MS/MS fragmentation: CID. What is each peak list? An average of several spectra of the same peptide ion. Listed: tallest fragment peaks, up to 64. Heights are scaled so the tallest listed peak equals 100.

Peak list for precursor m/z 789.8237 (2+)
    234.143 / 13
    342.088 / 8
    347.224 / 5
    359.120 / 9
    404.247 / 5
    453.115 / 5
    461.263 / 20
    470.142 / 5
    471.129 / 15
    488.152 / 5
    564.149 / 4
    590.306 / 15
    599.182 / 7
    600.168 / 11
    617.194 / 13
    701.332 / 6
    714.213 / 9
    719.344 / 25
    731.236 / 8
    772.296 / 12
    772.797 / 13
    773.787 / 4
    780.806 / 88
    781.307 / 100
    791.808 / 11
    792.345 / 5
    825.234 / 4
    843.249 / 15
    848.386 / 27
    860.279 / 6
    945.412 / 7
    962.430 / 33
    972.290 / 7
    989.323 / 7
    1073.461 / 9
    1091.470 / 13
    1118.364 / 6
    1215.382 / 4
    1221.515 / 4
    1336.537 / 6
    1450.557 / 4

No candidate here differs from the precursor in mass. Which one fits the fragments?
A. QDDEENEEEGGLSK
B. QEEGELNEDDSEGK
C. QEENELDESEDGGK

The answer is A, QDDEENEEEGGLSK. The counts of b and y ions that match are 17 for A, 1 for B and 1 for C.

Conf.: 99%
Annotation:
  234.14 y2
  342.09 b3-NH3
  347.22 y3
  359.12 b3
  404.25 y4
  461.26 y5
  470.14 b4-H2O
  471.13 b4-NH3
  488.15 b4
  590.31 y6
  599.18 b5-H2O
  600.17 b5-NH3
  617.19 b5
  701.33 y7-H2O
  714.21 b6-NH3
  719.34 y7
  731.24 b6
  780.81 p-H2O++
  781.31 p-NH3++
  843.25 b7-NH3
  848.39 y8
  860.28 b7
  945.41 y9-NH3
  962.43 y9
  972.29 b8-NH3
  989.32 b8
  1073.46 y10-H2O
  1091.47 y10
  1118.36 b9
  1215.38 b11-NH3
  1450.56 y13